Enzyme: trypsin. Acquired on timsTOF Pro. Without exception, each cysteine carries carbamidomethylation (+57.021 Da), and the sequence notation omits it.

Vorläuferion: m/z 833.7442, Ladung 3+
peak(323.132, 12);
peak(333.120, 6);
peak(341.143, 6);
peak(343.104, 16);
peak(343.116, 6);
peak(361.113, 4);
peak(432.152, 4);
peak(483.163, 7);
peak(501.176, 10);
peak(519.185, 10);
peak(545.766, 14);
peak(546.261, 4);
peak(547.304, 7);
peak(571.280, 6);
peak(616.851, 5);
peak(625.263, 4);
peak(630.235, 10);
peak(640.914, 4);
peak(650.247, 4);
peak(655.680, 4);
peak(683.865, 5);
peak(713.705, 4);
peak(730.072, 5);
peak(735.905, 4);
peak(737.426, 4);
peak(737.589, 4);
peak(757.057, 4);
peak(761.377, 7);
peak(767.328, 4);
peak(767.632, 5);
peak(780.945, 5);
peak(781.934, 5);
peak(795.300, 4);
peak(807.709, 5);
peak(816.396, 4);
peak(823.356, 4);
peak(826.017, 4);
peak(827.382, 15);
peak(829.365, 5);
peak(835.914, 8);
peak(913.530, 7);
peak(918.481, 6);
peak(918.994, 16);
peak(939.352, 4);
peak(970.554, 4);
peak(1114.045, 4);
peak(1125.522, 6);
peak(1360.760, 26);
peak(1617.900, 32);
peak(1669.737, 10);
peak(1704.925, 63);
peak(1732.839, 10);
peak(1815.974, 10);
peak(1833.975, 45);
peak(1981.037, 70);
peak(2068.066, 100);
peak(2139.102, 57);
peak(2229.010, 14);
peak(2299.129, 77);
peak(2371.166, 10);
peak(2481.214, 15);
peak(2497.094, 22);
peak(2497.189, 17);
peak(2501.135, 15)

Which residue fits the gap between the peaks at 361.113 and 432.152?
They sit 71.039 apart, and that matches alanine (A) (residue mass 71.037).

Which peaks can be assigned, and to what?
a3 333.120
b3-18 343.104
b3 361.113
b4 432.152
b5-18 501.176
b5 519.185
y5 547.304
y11^2 616.851
y20^3 713.705
y13^2 737.426
y14^2 780.945
b7 795.300
y9 913.530
b9 939.352
y12 1360.760
y15 1617.900
y16 1704.925
y17-18 1815.974
y17 1833.975
y18 1981.037
y19 2068.066
y20 2139.102
y21 2299.129

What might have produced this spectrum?
EACASFESGSIQYRPVGIALDTK (prob. 0.99)